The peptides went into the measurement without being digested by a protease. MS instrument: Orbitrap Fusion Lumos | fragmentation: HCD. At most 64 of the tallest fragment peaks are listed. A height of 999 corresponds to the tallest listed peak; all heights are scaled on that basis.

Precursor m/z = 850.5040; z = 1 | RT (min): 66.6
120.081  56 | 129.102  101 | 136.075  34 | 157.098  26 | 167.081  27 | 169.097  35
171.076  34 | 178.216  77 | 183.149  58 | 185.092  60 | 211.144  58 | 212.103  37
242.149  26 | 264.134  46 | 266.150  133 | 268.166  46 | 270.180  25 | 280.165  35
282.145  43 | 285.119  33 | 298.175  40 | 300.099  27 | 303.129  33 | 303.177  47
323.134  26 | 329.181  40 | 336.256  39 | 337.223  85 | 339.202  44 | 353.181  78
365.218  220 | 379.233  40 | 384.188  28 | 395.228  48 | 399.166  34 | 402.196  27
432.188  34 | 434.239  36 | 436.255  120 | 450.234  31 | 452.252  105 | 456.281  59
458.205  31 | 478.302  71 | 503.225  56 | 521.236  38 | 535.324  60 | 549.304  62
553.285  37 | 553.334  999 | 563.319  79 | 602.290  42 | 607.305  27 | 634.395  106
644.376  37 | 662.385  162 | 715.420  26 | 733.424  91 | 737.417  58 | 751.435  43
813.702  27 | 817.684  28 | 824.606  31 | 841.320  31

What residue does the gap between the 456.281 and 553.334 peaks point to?
The gap equals 97.053 and corresponds to proline (P), which has a residue mass of 97.053.

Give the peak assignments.
456.281  y5
553.334  y6
737.417  y8
211.144  b2
298.175  b3
395.228  b4
563.319  b6
662.385  b7
733.424  b8
644.376  b7-H2O
183.149  a2
270.180  a3
535.324  a6
634.395  a7
242.149  internal AVA
264.134  internal PSP-H2O
266.150  internal PPA
268.166  internal PAV
282.145  internal PSP
339.202  internal PAVA
353.181  internal SPPA
365.218  internal PPAV
436.255  internal PPAVA
450.234  internal PSPPA
549.304  internal PSPPAV

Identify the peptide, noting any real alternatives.
LPSPPAVAV, 0.99

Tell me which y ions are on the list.
y5, y6 and y8.